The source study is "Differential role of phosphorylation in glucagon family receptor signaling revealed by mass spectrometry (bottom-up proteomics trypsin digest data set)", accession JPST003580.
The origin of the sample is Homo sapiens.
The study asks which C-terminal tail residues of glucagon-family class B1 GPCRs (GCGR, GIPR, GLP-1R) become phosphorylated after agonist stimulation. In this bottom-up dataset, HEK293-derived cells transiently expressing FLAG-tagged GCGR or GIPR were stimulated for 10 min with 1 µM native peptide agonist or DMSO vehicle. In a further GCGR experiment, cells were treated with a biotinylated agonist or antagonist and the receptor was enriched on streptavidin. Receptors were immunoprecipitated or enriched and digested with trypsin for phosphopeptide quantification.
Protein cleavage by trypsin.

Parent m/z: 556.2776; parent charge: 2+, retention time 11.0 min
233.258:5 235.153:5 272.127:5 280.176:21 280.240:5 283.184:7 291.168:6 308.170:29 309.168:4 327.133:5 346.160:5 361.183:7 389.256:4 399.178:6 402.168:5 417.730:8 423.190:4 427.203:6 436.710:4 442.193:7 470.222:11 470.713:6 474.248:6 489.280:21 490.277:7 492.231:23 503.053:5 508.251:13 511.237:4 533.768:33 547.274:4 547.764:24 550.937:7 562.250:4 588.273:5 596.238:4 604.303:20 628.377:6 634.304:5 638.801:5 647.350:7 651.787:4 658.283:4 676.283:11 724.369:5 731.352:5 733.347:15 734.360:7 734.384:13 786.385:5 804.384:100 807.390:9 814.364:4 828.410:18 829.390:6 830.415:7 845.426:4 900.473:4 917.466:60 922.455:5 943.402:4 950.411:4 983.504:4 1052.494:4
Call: (+57.02)-HIAEDADRK (0.55) or H(+57.02)IAEDADRK (0.30)
From protein: Tropomyosin alpha-1 chain (TPM1, P09493) | Position in protein: 153-161
Annotated peaks, taking the likeliest candidate: 489.280 y4 | 604.303 y5 | 733.347 y6 | 804.384 y7 | 917.466 y8 | 308.170 b2 | 508.251 b4 | 280.176 a2 | 547.274 p-H2O(2+) | 547.764 p-NH3(2+)